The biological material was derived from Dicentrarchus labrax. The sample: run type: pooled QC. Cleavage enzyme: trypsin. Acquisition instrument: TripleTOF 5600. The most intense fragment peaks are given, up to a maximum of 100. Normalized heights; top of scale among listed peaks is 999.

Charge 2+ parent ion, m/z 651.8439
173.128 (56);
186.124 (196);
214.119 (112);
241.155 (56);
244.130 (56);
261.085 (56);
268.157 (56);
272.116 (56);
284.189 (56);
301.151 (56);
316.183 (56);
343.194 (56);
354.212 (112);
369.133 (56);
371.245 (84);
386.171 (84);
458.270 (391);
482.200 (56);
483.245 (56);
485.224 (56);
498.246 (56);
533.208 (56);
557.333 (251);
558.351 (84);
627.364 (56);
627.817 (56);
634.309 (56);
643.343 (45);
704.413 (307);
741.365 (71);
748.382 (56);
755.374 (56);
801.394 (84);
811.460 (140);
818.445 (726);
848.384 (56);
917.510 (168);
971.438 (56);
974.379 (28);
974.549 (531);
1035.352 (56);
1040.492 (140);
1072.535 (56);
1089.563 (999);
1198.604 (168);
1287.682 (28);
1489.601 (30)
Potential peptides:
* NVDGVNFVSPVR (prob. 99%)
PTMs: none | Chemical formula: C57H91N17O18 | Precursor mass error: +0.3 ppm | Intensity explained: 68% | Cleavages seen: 8 of 11 | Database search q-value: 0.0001 | Neutral mass: 1301.673 Da
Peak identities: [(1089.563, "y10"), (818.445, "y7"), (974.549, "y9"), (458.270, "y4"), (704.413, "y6"), (557.333, "y5"), (186.124, "a2"), (917.510, "y8"), (214.119, "b2"), (354.212, "y3-NH3"), (371.245, "y3"), (386.171, "b4"), (301.151, "a3"), (369.133, "b4-NH3"), (1072.535, "y10-NH3"), (643.343, "precursor-NH3(2+)")]